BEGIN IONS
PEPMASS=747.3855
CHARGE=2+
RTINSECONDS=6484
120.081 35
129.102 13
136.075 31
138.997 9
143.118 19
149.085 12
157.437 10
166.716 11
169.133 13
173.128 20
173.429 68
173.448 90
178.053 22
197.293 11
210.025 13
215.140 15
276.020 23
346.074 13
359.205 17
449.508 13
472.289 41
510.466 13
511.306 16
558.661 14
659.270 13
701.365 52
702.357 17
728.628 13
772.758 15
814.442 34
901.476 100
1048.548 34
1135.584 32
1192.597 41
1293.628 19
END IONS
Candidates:
- ISTGSFSINDLSPR (firm)
Elemental formula: C64H104N18O23 | Precursor error: +2.9 ppm | Intensity explained: 47% | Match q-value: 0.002 | Organism: Mus musculus
Explained peaks:
- y8, 901.48
- y6, 701.37
- y4, 472.29
- y11, 1192.60
- imm. F, 120.08
- y7, 814.44
- y9, 1048.55
- b11, 1135.58
- a2, 173.13
- y12, 1293.63
- y3, 359.21

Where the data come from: The biological material was derived from Mus musculus. Sample conditions: material: testis lysate; treatment: SLX/SLXL1 antibody immunoprecipitation. Protease used: trypsin. Which fragmentation method? HCD.